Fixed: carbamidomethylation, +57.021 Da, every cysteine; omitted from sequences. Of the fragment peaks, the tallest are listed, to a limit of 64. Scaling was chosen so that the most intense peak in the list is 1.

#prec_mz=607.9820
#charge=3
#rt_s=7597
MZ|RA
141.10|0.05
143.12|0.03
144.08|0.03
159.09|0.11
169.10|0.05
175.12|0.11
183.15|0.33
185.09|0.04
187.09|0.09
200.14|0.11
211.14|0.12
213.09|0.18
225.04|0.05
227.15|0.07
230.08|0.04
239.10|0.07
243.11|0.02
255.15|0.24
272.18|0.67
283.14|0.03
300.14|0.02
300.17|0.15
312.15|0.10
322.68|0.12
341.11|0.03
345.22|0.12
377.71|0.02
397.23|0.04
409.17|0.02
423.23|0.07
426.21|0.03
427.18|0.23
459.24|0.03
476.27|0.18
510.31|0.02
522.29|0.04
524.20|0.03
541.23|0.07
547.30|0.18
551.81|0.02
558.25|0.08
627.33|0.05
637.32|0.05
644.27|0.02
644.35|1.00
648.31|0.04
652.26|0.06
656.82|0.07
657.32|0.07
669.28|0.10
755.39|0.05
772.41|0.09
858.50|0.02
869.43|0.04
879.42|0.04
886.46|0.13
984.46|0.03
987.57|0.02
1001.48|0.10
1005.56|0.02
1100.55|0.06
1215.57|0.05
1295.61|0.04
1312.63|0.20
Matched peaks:
175.12: y1 +R
345.22: y3 +GL
476.27: y4 +M
547.30: y5 +A
644.35: y6 +P
322.68: y6^2
772.41: y7 +Q
886.46: y8 +N
1001.48: y9 +D
1100.55: y10 +V
1215.57: y11 +D
1312.63: y12 +P
656.82: y12^2
300.17: b2 +WI
397.23: b3 +P
510.31: b4 +I
459.24: y4-NH3
627.33: y6-NH3
755.39: y7-NH3
869.43: y8-NH3
984.46: y9-NH3
1295.61: y12-NH3
648.31: y12-NH3^2
272.18: a2
141.10: int(PA-CO)
169.10: int(PA)
183.15: int(IP-CO)
185.09: int(PD-CO)
211.14: int(IP)
213.09: int(PD)
230.08: int(DN)
243.11: int(NQ)
300.14: int(PAM)
312.15: int(PDV)
423.23: int(PIPD)
427.18: int(PDVD)
522.29: int(PIPDV)
541.23: int(PDVDN)
637.32: int(PIPDVD)
669.28: int(PDVDNQ)
159.09: imm(W)
657.32: y12^2+i
Call: WIPIPDVDNQPAMGLR (secure, 99%)
Modifications: none
Molecular formula: C82H128N22O23S
Observed mass: 1820.924 Da
Residues whose order the peaks leave open: W1-I2, G14-L15

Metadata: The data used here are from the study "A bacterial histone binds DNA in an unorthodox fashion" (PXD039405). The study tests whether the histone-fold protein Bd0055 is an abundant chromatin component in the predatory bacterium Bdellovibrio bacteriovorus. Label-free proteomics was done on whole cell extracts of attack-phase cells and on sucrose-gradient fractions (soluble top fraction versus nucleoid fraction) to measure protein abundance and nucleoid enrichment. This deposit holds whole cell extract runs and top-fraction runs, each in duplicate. Enzyme used for proteolysis: trypsin. Dissociation method: HCD.